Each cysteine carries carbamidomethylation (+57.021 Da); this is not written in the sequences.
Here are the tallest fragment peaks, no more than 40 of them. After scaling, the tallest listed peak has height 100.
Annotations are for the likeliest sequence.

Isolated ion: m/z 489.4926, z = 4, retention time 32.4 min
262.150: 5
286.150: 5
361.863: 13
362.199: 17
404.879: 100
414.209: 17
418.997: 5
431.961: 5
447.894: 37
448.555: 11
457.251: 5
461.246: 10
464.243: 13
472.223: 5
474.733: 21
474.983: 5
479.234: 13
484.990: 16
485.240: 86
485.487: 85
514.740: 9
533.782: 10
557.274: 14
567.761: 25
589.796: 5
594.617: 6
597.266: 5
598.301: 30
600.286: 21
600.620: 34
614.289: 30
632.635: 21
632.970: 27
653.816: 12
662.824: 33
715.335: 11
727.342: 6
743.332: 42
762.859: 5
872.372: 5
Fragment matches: {"y2": 262.150, "b2": 286.150, "y8+++": 361.863, "y8+++ 13C": 362.199, "y9+++": 404.879, "b3": 414.209, "y10+++": 447.894, "y4": 461.246, "y7++": 464.243, "parent-H2O++++": 484.990, "b8++": 514.740, "y8-NH3++": 533.782, "y13+++": 557.274, "b5-NH3": 597.266, "y9-NH3++": 598.301, "y14+++": 600.286, "y14+++ 13C": 600.620, "b5": 614.289, "y10-NH3++": 662.824, "a6": 715.335, "y11-NH3++": 727.342, "b6": 743.332, "y12-NH3++": 762.859, "b7": 872.372}
Proposed sequence: REQAEEERYFRAQSR
P(correct): 0.99
Formula: C81H127N29O28; Monoisotopic mass: 1953.9405 Da; Share of listed intensity explained: 59%; Bonds covered: 9 of 14; Protein: ATPase inhibitor, mitochondrial (ATP5IF1, Q9UII2); Neutral mass: 1953.941 Da

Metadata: Organism(s): Homo sapiens. The enzyme used for digestion was trypsin. Fragmentation technique: HCD.